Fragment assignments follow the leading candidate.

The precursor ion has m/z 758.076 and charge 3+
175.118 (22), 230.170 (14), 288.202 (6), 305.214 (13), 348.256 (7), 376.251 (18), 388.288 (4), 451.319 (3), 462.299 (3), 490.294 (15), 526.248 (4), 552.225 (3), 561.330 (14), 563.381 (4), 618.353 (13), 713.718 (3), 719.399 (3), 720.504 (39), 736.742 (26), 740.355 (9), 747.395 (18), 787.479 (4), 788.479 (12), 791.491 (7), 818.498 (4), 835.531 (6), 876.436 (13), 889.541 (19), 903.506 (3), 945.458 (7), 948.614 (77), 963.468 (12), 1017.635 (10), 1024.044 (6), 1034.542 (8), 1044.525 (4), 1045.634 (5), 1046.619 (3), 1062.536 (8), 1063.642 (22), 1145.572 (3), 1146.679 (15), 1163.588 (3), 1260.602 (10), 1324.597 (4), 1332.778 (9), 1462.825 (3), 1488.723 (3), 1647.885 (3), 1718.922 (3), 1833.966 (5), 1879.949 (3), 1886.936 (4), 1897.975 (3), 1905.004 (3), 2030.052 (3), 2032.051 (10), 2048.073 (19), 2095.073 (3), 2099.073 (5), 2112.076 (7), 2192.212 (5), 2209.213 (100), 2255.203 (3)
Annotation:
175.118	y1
288.202	y2
720.504	y3
835.531	y4
948.614	y5
1063.642	y6
376.251	b1
490.294	b2
561.330	b3
618.353	b4
747.395	b5
876.436	b6
963.468	b7
1062.536	b8
1324.597	b10
818.498	y4-NH3
1045.634	y6-H2O
1046.619	y6-NH3
1146.679	y7-CH4SO
1332.778	y9-CH4SO
1647.885	y12-CH4SO
1718.922	y13-CH4SO
1879.949	y14-NH3
945.458	b7-H2O
1044.525	b8-H2O
1145.572	b9-CH4SO
1260.602	b10-CH4SO
348.256	a1
462.299	a2
719.399	a5
1034.542	a8
736.742	precursor-CH4SO+++
305.214	tag ion
ID: [TMTpro]-ANAGEESVM[Oxidation]N[Deamidated]LDK[TMTpro]LR
Assignment confidence: 0.99
Modifications: a TMTpro tag on the N-terminus, oxidation on M9, deamidation on N10 and a TMTpro tag on K13
Formula: C83[13C]14H164N22[15N]4O33S
Calculated monoisotopic mass: 2271.2026 Da
Intensity explained: 59%
Bonds covered: 14 of 14
Source protein: Succinate dehydrogenase [ubiquinone] flavoprotein subunit, mitochondrial (Sdha, Q8K2B3)
Location: 486-500
Protein's organism: Mus musculus
Precursor neutral mass: 2271.206 Da
Order not shown by the fragments: none

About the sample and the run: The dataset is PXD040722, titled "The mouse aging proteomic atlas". The sample comes from Mus musculus. Sample details: strain: C57BL/6J; genotype: wild type; mixed in run: ages 6, 15, 24 and 30 months. The peptides result from digestion with trypsin. The data come from Orbitrap Fusion Lumos.